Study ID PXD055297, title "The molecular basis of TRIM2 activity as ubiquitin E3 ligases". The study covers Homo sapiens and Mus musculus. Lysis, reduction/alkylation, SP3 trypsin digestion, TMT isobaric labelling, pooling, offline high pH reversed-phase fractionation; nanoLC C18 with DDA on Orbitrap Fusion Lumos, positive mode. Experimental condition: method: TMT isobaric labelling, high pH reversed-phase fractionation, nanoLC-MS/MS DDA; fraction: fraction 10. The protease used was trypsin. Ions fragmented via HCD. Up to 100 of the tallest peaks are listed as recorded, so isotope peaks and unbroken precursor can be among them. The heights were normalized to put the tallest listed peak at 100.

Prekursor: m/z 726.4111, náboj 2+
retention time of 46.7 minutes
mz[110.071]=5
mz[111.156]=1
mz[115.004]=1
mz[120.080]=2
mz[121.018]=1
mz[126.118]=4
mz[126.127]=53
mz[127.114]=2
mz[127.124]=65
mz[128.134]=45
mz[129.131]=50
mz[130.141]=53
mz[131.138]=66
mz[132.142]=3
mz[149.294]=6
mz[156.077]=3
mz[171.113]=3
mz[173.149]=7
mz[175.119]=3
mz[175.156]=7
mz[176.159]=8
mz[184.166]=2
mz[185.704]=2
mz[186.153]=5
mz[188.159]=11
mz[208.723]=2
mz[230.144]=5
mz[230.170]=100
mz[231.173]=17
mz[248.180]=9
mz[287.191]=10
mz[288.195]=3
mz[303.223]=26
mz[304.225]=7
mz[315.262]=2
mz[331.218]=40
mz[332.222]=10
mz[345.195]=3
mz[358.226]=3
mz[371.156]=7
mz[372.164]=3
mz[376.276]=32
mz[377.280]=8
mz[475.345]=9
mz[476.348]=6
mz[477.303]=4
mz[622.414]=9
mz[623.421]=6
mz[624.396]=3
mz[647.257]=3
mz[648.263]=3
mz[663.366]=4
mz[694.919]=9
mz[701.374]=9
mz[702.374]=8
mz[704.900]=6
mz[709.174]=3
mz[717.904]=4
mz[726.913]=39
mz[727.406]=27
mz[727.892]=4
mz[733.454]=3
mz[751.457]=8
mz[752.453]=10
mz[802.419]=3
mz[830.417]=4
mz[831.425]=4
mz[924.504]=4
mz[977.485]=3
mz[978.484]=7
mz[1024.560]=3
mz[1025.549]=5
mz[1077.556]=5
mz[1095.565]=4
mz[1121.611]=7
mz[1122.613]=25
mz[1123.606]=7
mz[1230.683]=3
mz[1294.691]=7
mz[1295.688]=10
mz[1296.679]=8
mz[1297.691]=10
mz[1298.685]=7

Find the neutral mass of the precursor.
Mass (neutral) 1450.808 Da, computed as (m/z − 1.00728) × 2.

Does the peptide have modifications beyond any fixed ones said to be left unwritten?
Yes, as follows: a TMT 6/10/11-plex tag on the N-terminus and a TMT 6/10/11-plex tag on K9.

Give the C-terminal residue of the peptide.
Lysine, K.

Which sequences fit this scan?
  [TMT6plex]-TPTGDEFVK[TMT6plex] 0.99

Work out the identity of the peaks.
230.17 is cleaved tag, 131.14 is reporter, 127.12 is reporter, 126.13 is reporter, 130.14 is reporter, 129.13 is reporter, 128.13 is reporter, 331.22 is b1, 376.28 is y1, 303.22 is a1, 231.17 is cleaved tag M+1, 332.22 is b1 M+1, 475.35 is y2, 622.41 is y3, 701.37 is b5, 377.28 is y1 M+1, 702.37 is b5 M+1, 751.46 is y4, 304.23 is a1 M+1, 371.16 is int. PTGD, 1121.61 is y8, 623.42 is y3 M+1, 476.35 is y2 M+1, 717.90 is precursor-NH3(2+), 126.12 is reporter, 830.42 is b6, 831.43 is b6 M+1, 132.14 is reporter M+1, 733.45 is y4-H2O, 1024.56 is y7, 977.49 is b7, 802.42 is a6, 120.08 is immonium F